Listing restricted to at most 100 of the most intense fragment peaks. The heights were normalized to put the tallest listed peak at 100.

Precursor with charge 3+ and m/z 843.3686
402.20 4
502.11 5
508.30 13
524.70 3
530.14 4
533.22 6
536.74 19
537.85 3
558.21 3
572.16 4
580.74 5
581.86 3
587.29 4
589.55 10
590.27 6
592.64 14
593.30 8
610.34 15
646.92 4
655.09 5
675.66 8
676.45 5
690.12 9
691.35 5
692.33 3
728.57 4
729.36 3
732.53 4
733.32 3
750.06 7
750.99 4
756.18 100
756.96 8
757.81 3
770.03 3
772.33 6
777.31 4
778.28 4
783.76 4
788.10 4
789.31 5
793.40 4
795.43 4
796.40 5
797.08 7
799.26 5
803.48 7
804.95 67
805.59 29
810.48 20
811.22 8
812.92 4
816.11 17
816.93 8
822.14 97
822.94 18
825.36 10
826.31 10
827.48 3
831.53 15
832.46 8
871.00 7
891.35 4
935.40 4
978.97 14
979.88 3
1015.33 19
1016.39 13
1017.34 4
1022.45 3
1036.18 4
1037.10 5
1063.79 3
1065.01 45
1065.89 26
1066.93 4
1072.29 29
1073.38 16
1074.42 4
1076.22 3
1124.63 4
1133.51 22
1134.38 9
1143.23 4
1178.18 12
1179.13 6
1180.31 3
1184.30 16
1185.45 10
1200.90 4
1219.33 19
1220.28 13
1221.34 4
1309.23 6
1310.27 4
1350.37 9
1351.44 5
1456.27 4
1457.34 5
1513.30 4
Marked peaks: 530.14 -> y5, 690.12 -> y7, 1015.33 -> y10, 508.30 -> y10²⁺, 1072.29 -> y11, 536.74 -> y11²⁺, 1219.33 -> y12, 610.34 -> y12²⁺, 1350.37 -> y13, 675.66 -> y13²⁺, 789.31 -> y15²⁺, 935.40 -> y17²⁺, 978.97 -> y18²⁺, 1065.01 -> y20²⁺, 1133.51 -> y21²⁺, 756.18 -> y21³⁺, 804.95 -> y22³⁺, 788.10 -> b7, 1178.18 -> b10, 589.55 -> b10²⁺, 1309.23 -> b11, 655.09 -> b11²⁺, 1456.27 -> b12, 728.57 -> b12²⁺, 1513.30 -> b13, 805.59 -> b14²⁺, 770.03 -> b7-H2O, 1016.39 -> y10+i, 1073.38 -> y11+i, 1179.13 -> b10+i, 1220.28 -> y12+i, 1310.27 -> b11+i, 1351.44 -> y13+i, 1457.34 -> b12+i
Putative peptide: DM[+15.9949]HGDSEYNIMFGPDICGPGTKK
Est. probability: 98%
PTMs: oxidation on M2; Formula: C107H162N28O37S3; Error: +0.9 ppm; Intensity explained: 52%; Cleavages seen: 14 of 22; Protein match: Calreticulin (Calr, P14211); Position in protein: 121-143

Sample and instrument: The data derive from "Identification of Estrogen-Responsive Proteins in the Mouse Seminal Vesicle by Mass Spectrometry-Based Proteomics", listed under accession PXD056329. The material is from Mus musculus. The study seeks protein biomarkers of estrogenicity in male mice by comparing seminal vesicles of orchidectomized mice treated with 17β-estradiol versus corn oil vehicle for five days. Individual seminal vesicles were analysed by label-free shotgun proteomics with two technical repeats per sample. The sample: strain: CD-1; material: seminal vesicle; health: orchidectomized; treatment: vehicle (corn oil); time: 5 days daily injection, 24 h after last dose. Enzymatic digestion was performed using trypsin. MS instrument: LTQ Orbitrap Velos. MS2 resolution: low (0.5 m/z tolerance).